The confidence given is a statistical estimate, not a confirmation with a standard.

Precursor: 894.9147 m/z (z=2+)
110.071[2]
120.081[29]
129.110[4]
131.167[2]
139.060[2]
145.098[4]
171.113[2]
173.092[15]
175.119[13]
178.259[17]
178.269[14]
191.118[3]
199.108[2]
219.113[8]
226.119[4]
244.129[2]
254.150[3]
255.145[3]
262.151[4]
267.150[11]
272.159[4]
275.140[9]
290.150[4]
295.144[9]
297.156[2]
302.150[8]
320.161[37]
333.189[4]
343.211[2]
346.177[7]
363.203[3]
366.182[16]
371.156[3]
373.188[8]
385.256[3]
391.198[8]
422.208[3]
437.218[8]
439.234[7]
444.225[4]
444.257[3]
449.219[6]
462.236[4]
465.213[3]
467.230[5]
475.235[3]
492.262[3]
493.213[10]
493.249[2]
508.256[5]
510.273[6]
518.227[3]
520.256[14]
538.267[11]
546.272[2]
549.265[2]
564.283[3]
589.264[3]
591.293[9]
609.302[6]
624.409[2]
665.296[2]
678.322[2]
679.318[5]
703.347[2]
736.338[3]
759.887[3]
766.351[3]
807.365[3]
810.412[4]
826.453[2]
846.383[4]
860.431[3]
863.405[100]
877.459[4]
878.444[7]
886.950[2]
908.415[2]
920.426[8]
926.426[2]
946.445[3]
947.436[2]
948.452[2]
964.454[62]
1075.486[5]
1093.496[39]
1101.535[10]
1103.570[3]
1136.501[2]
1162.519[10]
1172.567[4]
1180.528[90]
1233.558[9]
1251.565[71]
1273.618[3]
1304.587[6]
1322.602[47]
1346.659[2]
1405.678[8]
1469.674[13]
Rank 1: TAFFAASETPSSVC(+57.02)ASR (very high, 99%)
PTMs: carbamidomethylation on C14 | Explained intensity: 76% | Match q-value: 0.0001 | From protein: Beta-1,2-glucan production associated transmembrane protein (ndvB, Q2K345) | Residues: 2235-2251
Fragment ions:
863.405: y8
1180.528: y11
1251.565: y12
964.454: y9
1322.602: y13
1093.496: y10
320.161: b3
120.081: immonium F
366.182: int(AFF)
173.092: b2
520.256: b5-18
1469.674: y14
175.119: y1
267.150: int(FF-28)
538.267: b5
1162.519: y11-18
295.144: int(FF)
591.293: b6-18
1233.558: y12-18
302.150: b3-18
219.113: int(AF)
437.218: int(AFFA)
439.234: a4
1304.587: y13-18
449.219: b4-18
609.302: b6
510.273: a5
467.230: b4
679.318: y6
1075.486: y10-18
145.098: a2
262.151: y2
290.150: int(FAA)
333.189: y3
846.383: y8-17
766.351: y7
807.365: b8-18
191.118: int(AF-28)
946.445: y9-18
908.415: b9-18
199.108: int(TP)
678.322: b7-18
926.426: b9
171.113: int(TP-28)

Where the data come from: Biological source: Rhizobium etli CFN 42. Experimental condition: strain: CFN42; material: free-living cells; setting: free-living culture; time: 6 h growth; medium: minimal medium with ammonium chloride and succinate. For digestion, trypsin was used. Mass spectrometer: LTQ. Fragmentation method: HCD.